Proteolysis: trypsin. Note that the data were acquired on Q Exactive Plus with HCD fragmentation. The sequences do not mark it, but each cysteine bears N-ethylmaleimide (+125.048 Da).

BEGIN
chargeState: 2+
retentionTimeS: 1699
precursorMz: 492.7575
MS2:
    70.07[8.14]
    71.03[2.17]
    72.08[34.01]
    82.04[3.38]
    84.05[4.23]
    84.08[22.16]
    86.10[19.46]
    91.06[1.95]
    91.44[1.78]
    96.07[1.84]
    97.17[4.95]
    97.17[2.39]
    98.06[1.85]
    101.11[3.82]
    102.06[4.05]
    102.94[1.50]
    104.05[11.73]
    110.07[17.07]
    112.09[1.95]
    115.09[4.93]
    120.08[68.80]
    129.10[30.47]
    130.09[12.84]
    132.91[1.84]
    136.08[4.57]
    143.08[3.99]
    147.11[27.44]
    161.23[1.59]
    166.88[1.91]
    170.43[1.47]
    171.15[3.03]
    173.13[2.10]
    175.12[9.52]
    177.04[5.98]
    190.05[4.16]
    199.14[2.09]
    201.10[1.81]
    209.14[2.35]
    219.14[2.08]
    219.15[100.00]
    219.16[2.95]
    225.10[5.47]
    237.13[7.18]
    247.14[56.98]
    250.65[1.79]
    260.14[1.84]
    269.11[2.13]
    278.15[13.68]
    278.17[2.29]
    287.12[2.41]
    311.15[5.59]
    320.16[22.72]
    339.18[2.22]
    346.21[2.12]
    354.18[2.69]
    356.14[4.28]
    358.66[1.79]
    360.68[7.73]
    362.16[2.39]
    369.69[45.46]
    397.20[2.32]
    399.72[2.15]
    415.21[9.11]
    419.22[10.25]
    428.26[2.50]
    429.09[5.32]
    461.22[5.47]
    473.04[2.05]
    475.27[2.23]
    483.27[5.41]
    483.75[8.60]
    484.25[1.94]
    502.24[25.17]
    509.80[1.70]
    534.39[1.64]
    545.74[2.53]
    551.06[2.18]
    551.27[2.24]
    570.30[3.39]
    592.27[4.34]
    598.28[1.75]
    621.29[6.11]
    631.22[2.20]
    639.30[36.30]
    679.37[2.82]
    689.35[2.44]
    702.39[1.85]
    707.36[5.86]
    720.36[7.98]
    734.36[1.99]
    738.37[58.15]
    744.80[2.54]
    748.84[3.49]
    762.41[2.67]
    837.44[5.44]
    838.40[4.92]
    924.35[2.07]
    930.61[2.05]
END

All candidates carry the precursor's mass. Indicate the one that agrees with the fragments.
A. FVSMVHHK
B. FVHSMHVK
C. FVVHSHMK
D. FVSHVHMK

C, peptide FVVHSHMK.

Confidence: 99%
Ions assigned: y1 147.11; y2 278.15; y3 415.21; y4 502.24; y5 639.30; y5^2 320.16; y6 738.37; y6^2 369.69; y7 837.44; y7^2 419.22; b2 247.14; b3 346.21; b4 483.27; b5 570.30; b6 707.36; b6^2 354.18; b7 838.40; y1-18 129.10; y1-17 130.09; y2-18 260.14; y3-18 397.20; y5-18 621.29; y5-18^2 311.15; y6-18 720.36; y6-18^2 360.68; b6-18 689.35; a2 219.15; a6 679.37; precursor-18^2 483.75; precursor-17^2 484.25; internal VV-28 171.15; internal VV 199.14; internal VH-28 209.14; internal HS 225.10; internal VH 237.13; internal HM 269.11; internal SHM 356.14; internal HSH 362.16; internal VHSH 461.22; immonium V 72.08; immonium K-17 84.08; immonium K 101.11; immonium M 104.05; immonium H 110.07; immonium F 120.08